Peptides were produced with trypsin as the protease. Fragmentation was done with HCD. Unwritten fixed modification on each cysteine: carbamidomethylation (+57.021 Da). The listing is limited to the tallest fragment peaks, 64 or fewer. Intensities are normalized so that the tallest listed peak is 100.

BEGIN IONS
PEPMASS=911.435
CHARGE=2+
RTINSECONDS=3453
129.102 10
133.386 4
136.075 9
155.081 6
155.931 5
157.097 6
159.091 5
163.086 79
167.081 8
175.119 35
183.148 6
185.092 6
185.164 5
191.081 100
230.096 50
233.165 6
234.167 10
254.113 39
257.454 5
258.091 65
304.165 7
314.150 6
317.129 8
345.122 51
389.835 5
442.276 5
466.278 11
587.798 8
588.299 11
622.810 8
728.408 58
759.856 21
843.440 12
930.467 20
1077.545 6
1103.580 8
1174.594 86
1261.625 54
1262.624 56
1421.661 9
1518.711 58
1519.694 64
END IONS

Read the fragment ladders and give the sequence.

With a charge of 2+, the precursor at m/z 911.435 amounts to 1820.855 Da as a neutral molecule.

Series: y; read from: C-terminus; start: water plus a proton (19.018):
y1 175.119: +156.101 = R
y3 466.278: +291.159 = tentatively K + Y, order unknown
y5 728.408: +262.130 = tentatively V + Y, order unknown
y6 843.440: +115.032 = D
y7 930.467: +87.027 = S
y8 1077.545: +147.078 = F
y9 1174.594: +97.049 = P
y10 1261.625: +87.031 = S
y11 1421.661: +160.036 = C(+57.02)
y12 1518.711: +97.050 = P
Subtracting the last y ion from MH+: 303.15 = tentatively F + R, or M(+15.99) + R, order unknown

Reading the b ions from the N-terminus, with a proton (1.007) as the start:
b1 191.081: +190.074 = F with the terminal +43.01
b2 304.165: +113.084 = L/I

What the steps support is [Carbamyl]-FLPCSPFSD{262.130}{291.159}R; they leave the rest open. L stands for leucine or isoleucine, which have the same mass.

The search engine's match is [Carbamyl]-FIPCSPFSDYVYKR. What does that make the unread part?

The gap of 262.130 is YV, calculated 262.132.
The gap of 291.159 is YK, calculated 291.158.
Total: 1820.856 Da calculated, 1820.855 Da from the precursor.

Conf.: firm
Peak annotations: 136.075 is imm(Y), 157.097 is int. SP-CO, 163.086 is a(1), 167.081 is int. SP-H2O, 175.119 is y(1), 185.092 is int. SP, 191.081 is b(1), 230.096 is int. PC-CO, 258.091 is int. PC, 304.165 is b(2), 345.122 is int. PCS, 466.278 is y(3), 587.798 is y(9)++, 588.299 is y(9)++ 13C, 622.810 is y(10)-NH3++, 728.408 is y(5), 759.856 is y(12)++, 843.440 is y(6), 930.467 is y(7), 1077.545 is y(8), 1174.594 is y(9), 1261.625 is y(10), 1262.624 is y(10) 13C, 1421.661 is y(11), 1518.711 is y(12)